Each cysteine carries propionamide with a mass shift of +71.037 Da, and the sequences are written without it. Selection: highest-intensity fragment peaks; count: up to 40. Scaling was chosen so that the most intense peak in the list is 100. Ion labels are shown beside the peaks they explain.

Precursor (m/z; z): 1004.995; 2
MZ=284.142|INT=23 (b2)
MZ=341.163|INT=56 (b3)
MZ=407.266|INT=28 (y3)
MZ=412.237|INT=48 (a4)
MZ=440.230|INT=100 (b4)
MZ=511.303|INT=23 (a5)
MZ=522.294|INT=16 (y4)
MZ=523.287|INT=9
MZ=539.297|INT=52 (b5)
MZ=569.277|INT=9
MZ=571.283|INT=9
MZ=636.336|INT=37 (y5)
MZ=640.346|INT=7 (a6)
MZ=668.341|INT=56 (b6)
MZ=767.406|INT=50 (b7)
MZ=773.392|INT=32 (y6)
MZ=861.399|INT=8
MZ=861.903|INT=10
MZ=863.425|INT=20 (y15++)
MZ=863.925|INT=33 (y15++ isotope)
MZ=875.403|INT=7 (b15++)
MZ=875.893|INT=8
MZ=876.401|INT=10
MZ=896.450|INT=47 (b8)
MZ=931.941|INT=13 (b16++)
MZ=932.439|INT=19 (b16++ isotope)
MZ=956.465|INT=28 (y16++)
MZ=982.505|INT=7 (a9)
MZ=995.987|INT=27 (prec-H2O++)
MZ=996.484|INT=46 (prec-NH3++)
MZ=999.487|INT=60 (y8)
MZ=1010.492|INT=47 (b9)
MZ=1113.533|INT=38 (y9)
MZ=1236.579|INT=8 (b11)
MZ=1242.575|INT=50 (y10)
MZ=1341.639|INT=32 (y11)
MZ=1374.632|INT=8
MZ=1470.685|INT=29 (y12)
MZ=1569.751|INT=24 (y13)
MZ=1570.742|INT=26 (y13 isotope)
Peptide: PWGVVEVENPEHNDFLK (firm)
PTMs: none; Elemental formula: C92H133N23O28; Monoisotopic mass: 2007.9690 Da; Order not fixed by the main ion series: P10-E11

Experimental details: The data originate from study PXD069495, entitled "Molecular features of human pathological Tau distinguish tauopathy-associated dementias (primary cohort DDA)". The sample material stems from Homo sapiens. Sample details: material: cerebral cortex; clinical group: chronic traumatic encephalopathy; extract: sarkosyl-insoluble fraction. Protease: trypsin. Mass spectrometer used: timsTOF Pro.